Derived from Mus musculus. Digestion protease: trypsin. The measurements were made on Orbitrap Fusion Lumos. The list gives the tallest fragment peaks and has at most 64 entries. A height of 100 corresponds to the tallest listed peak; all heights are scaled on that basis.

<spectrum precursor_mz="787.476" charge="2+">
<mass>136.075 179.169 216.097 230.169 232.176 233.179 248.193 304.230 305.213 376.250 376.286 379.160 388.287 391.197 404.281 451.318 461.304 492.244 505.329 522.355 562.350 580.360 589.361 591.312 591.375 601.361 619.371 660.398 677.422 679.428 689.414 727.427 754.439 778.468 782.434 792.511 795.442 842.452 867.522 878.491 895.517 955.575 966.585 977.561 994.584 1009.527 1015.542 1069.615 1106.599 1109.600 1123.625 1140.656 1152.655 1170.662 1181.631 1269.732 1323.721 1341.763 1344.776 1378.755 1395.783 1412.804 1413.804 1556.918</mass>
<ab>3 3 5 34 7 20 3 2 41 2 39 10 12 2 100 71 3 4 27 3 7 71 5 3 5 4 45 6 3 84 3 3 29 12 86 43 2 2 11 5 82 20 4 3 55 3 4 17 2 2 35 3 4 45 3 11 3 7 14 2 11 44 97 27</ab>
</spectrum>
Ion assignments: 451.32 [y1] | 580.36 [y2] | 679.43 [y3] | 792.51 [y4] | 955.58 [y5] | 1069.62 [y6] | 1170.66 [y7] | 404.28 [b1] | 505.33 [b2] | 619.37 [b3] | 782.43 [b4] | 895.52 [b5] | 994.58 [b6] | 1123.63 [b7] | 562.35 [y2-18] | 1152.66 [y7-18] | 601.36 [b3-18] | 878.49 [b5-17] | 977.56 [b6-17] | 1106.60 [b7-17] | 376.29 [a1] | 591.38 [a3] | 754.44 [a4] | 867.52 [a5] | 966.59 [a6] | 778.47 [precursor-18^2] | 216.10 [TN internal] | 379.16 [TNY internal] | 391.20 [NYI internal] | 492.24 [TNYI internal] | 136.08 [imm(Y)] | 305.21 [whole tag]
Match: (tmtpro)-VTNYIVEK(tmtpro)
Probability: 99%
Modifications: a TMTpro tag on the N-terminus and a TMTpro tag on K8; Calculated monoisotopic mass: 1572.9372 Da; Matched intensity: 74%; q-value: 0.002; Protein match: Titin (Ttn, A2ASS6); Residues: 32942-32949; Species: Mus musculus; Precursor neutral mass: 1572.937 Da